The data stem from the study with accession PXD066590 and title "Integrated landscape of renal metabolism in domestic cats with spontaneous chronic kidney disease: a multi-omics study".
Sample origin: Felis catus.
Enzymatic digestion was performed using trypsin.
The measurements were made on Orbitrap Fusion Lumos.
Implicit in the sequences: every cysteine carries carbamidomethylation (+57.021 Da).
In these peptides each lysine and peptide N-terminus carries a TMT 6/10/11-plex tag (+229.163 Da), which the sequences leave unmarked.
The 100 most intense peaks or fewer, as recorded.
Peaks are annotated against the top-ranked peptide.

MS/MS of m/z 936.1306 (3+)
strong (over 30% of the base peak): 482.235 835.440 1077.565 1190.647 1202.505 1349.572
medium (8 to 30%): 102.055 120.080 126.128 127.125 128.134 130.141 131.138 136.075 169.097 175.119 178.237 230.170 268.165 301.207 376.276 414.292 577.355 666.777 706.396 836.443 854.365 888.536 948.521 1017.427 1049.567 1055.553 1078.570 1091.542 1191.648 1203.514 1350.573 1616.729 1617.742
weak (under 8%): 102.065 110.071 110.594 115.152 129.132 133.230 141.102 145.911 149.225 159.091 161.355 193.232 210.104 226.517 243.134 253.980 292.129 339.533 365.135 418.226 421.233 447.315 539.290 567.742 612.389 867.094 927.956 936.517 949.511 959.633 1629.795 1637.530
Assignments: 175.119: y1 +R, 482.235: y4 +SYG, 854.365: y7 +QED, 1017.427: y8 +Y, 1202.505: y10 +GQ, 1349.572: y11 +F, 1616.729: y14 +PAV, 301.207: b1 +A, 414.292: b2 +L, 577.355: b3 +Y, 706.396: b4 +E, 835.440: b5 +E, 948.521: b6 +L, 1077.565: b7 +E, 1190.647: b8 +L, 666.777: y11-NH3²⁺, 1049.567: a7, 141.102: int(PA-CO), 169.097: int(PA), 243.134: int(EL), 268.165: int(PAV), 292.129: int(QY), 102.055: immonium E, 120.080: immonium F, 136.075: immonium Y, 230.170: tag ion, 126.128: reporter ion, 127.125: reporter ion, 128.134: reporter ion, 129.132: reporter ion, 130.141: reporter ion, 131.138: reporter ion, 836.443: b5 isotope, 1078.570: b7 isotope, 1191.648: b8 isotope, 1203.514: y10 isotope, 1350.573: y11 isotope, 1617.742: y14 isotope
Putative peptide: ALYEELELPAVFGQYQEDSYGR, firm
Mods: only the fixed ones | Chemical formula: C125[13C]4H189N28[15N]O41 | Calculated mass: 2805.3700 Da | Share of listed intensity explained: 77% | Cleavages seen: 14 of 21 | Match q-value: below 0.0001 | Protein match: Farnesyl pyrophosphate synthase (FDPS, A0ABI7WY04) | Organism: Felis catus | Observed mass: 2805.370 Da